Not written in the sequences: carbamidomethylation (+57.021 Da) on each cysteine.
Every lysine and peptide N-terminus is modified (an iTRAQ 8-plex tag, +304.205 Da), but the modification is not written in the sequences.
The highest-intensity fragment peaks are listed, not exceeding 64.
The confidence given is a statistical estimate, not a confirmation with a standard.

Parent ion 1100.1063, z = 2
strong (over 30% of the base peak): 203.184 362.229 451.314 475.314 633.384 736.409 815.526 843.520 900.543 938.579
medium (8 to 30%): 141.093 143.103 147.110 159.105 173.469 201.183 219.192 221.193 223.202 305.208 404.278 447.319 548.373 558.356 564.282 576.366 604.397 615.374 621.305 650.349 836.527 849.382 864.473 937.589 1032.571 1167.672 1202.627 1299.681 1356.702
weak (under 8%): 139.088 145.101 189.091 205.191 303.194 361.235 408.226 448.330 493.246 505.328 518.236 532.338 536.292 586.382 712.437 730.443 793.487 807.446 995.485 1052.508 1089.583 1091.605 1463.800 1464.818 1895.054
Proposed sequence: GLTGPIGPP[+15.9949]GPAGAP[+15.9949]GDK - 0.75
Precursor neutral mass: 2198.198 Da
What each peak is: b1 = 362.229, a2 = 447.319, y1 = 451.314, b2 = 475.314, y9-H2O++ = 536.292, a3 = 548.373, b3-H2O = 558.356, b3 = 576.366, b4-H2O = 615.374, b4 = 633.384, y11++ = 650.349, b5-H2O = 712.437, b5 = 730.443, y4 = 736.409, y5 = 807.446, a6 = 815.526, b6 = 843.520, y6 = 864.473, b7 = 900.543, y8 = 1032.571, y9 = 1089.583, parent-NH3++ = 1091.605, b10 = 1167.672, y10 = 1202.627, y11 = 1299.681, y12 = 1356.702, b14 = 1463.800

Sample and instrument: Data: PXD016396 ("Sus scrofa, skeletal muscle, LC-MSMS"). The sample was obtained from Sus scrofa domesticus. Conditions of this sample: run type: fraction series; strain: Duroc x Landrace x Large White crossbred; material: longissimus dorsi skeletal muscle; multiplexed diets: control (1.31% lysine), lysine deficiency (0.83% lysine), lysine rescue, pooled reference; fraction: 14. Digestion: trypsin. Acquisition: HCD on Orbitrap Fusion.